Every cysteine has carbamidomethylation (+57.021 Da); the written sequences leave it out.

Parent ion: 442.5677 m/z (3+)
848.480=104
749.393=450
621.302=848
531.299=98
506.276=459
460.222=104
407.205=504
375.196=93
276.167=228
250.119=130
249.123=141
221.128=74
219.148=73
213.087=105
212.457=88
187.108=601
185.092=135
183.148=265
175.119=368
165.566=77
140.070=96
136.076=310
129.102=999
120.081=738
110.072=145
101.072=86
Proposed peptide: QTTFVKDVMTR
Probability: 99%
PTMs: none | Molecular formula: C57H96N16O18S | Mass error: +0.3 ppm | Bond coverage: 7 of 10 | Order taken from the database: Q1-F4
Ions assigned: 101.072 a1 | 120.081 Imm-F | 175.119 y1 | 213.087 b2-NH3 | 221.128 TF-CO internal | 249.123 TF internal | 276.167 y2 | 375.196 y6(2+) | 407.205 y3 | 460.222 b4-H2O | 506.276 y4 | 621.302 y5 | 749.393 y6 | 848.480 y7

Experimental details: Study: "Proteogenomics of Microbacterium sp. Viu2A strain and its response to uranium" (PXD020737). The sample was sourced from Microbacterium sp. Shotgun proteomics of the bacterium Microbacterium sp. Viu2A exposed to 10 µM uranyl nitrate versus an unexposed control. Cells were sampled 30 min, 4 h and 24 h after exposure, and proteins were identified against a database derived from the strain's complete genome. The sample: strain: Viu2A. Digested with trypsin. Run on Q Exactive HF.